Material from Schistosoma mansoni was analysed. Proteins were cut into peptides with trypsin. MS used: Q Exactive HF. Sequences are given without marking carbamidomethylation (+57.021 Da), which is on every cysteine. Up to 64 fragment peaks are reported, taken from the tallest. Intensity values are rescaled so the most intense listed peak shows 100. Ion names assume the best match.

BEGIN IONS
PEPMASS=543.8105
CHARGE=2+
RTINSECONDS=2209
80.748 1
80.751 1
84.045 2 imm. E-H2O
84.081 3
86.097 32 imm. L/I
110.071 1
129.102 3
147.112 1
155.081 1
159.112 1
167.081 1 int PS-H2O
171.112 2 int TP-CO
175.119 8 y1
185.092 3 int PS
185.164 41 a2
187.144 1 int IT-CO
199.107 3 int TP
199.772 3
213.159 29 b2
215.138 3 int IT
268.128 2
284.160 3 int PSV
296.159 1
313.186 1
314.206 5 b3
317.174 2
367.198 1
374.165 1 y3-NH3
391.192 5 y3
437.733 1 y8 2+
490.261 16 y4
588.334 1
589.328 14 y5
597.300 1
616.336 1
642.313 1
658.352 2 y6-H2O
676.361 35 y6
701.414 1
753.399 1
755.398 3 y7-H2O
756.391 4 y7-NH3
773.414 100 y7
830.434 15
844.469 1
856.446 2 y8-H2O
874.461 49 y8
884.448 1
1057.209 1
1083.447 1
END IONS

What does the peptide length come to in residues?
10 amino acid residues.

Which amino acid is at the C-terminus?
Arginine, symbol R.

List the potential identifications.
VITPSVVSER
Chance of being right: 99%

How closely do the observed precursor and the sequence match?
m/z (calc) = 543.8113; error = -1.5 ppm.

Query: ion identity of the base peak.
Assignment for m/z 773.414: y7, i.e. the last 7 residues (PSVVSER), charge 1+.